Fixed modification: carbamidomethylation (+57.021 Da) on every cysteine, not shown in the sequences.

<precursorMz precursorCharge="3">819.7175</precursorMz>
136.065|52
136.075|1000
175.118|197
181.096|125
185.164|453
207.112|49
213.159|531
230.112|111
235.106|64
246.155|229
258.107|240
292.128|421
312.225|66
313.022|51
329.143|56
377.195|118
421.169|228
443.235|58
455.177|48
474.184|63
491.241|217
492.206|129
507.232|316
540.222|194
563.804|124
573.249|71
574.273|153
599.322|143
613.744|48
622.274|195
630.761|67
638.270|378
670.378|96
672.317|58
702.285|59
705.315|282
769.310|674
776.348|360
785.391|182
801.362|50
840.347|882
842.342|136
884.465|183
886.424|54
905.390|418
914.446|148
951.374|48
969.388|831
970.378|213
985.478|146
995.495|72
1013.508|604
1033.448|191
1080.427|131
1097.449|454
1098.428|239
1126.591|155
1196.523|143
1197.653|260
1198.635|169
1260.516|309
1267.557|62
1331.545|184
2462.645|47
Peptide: LVVTQEDVELAYQEAMM(+15.99)NMAR, probability 65%; LVVTQEDVELAYQEAM(+15.99)MNMAR, probability 20%; LVVTQEDVELAYQEAMMNM(+15.99)AR, probability 10%
The fragments leave the site open.
Taxon: Homo sapiens
Precursor neutral mass: 2456.131 Da
Fragment ions for the first candidate: [(175.118, "y1"), (246.155, "y2"), (377.195, "y3"), (491.241, "y4"), (638.270, "y5"), (769.310, "y6"), (840.347, "y7"), (969.388, "y8"), (1097.449, "y9"), (1260.516, "y10"), (630.761, "y10(2+)"), (1331.545, "y11"), (213.159, "b2"), (312.225, "b3"), (670.378, "b6"), (785.391, "b7"), (884.465, "b8"), (1013.508, "b9"), (1126.591, "b10"), (574.273, "y5-CH4SO"), (705.315, "y6-CH4SO"), (776.348, "y7-CH4SO"), (905.390, "y8-CH4SO"), (951.374, "y8-H2O"), (1033.448, "y9-CH4SO"), (1080.427, "y9-NH3"), (540.222, "y9-H2O(2+)"), (995.495, "b9-H2O"), (185.164, "a2"), (207.112, "AY-CO internal"), (230.112, "TQ internal"), (235.106, "AY internal"), (258.107, "QE internal"), (292.128, "YQ internal"), (329.143, "QEA internal"), (421.169, "YQE internal"), (492.206, "AYQE internal"), (136.075, "imm Y")]

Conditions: Species: Homo sapiens. Proteolysis was carried out with trypsin. The experiment used HCD for fragmentation.